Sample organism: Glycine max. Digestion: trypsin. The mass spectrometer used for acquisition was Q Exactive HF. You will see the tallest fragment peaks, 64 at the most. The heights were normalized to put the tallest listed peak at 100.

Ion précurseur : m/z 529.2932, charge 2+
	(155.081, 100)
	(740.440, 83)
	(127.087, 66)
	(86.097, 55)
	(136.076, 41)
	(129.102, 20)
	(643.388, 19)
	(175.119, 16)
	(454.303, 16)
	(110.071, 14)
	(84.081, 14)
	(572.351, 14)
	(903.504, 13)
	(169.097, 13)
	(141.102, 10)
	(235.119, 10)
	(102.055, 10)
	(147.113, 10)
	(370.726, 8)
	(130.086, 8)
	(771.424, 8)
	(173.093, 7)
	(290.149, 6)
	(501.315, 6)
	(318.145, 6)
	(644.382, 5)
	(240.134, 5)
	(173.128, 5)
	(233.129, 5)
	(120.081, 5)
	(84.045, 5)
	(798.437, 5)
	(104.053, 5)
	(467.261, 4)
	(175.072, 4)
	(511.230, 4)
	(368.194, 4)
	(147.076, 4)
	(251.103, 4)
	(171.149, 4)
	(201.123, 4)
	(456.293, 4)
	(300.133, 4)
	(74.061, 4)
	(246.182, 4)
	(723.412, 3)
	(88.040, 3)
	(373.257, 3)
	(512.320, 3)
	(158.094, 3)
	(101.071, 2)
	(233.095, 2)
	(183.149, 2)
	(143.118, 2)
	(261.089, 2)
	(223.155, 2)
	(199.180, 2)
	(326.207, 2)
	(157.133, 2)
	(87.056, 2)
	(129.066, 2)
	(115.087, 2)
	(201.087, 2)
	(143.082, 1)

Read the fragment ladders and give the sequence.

The precursor ion (m/z 529.2932, charge 2+) has a neutral mass of 1056.572 Da.

y series from the C-terminal end, starting value H2O + H+ (19.018):
y1 175.119: +156.101 = R
y3 373.257: +198.138 = tentatively V + V
y4 501.315: +128.058 = Q
y5 572.351: +71.036 = A
y6 643.388: +71.037 = A
y7 740.440: +97.052 = P
y8 903.504: +163.064 = Y
Subtracting the last y ion from MH+: 154.08 = a gap that fits G + P (order open)

b series, read from the N-terminus, starting from a proton (1.007):
b2 155.081: +154.074 = a gap that fits G + P (order open)
b3 318.145: +163.064 = Y

That gives [gap 154.074]YPAAQ[gap 198.138]R; these steps do not settle the rest.

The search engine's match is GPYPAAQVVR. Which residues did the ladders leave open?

The gap of 154.074 is GP, calculated 154.074.
The gap of 198.138 is VV, calculated 198.137.
The peptide's calculated mass is 1056.572 Da.

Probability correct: 99%
Annotation:
Q-NH3 immonium: 84.045
Q immonium: 101.071
internal-AA-CO: 115.087
a2: 127.087
Y immonium: 136.076
internal-PA-CO: 141.102
internal-AA: 143.082
b2: 155.081
y1-NH3: 158.094
internal-PA: 169.097
y1: 175.119
internal-PAA: 240.134
a3: 290.149
b3-H2O: 300.133
b3: 318.145
internal-PAAQ: 368.194
y7^2: 370.726
y3: 373.257
internal-PAAQV: 467.261
y4: 501.315
y5: 572.351
y6: 643.388
y7-NH3: 723.412
y7: 740.440
y8: 903.504